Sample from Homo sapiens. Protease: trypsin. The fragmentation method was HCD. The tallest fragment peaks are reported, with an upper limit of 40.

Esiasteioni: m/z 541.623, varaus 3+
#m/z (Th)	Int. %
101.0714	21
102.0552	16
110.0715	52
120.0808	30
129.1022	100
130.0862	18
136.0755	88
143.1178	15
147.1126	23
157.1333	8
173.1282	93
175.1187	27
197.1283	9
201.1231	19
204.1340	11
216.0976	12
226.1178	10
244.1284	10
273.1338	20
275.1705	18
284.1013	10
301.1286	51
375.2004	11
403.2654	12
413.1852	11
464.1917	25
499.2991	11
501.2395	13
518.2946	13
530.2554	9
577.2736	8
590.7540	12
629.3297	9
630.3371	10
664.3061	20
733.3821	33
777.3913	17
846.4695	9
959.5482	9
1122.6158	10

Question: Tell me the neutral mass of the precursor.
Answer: Subtract 1.00728 from the m/z and multiply the result by 3: 1621.847 Da.

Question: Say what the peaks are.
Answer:
y1: 147.11
y2: 204.13
y3: 275.17
y4: 403.27
y5: 518.29
y7: 733.38
y8: 846.47
y9: 959.55
y10: 1122.62
y11^2: 630.34
b2: 201.12
b4: 501.24
b5: 664.31
b6: 777.39
y1-H2O: 129.10
y1-NH3: 130.09
y6-NH3: 629.33
a2: 173.13
internal SQ: 216.10
internal DK: 244.13
internal YH-CO: 273.13
internal YH: 301.13
internal YHY: 464.19
internal YHYL: 577.27
imm. Q: 101.07
imm. H: 110.07
imm. Y: 136.08

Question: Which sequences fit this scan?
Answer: TVYHYLISQDKAGK
Match confidence: 99%
Other contenders: nothing close

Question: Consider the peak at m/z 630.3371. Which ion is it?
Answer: Ion: y11^2. m/z: 630.3371. Corresponds to the last 11 residues (HYLISQDKAGK), charge 2+.

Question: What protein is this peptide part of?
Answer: Tyrosine-protein kinase ZAP-70 (ZAP70, P43403), residues 207 to 220.

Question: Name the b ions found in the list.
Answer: b2, b4, b5 and b6.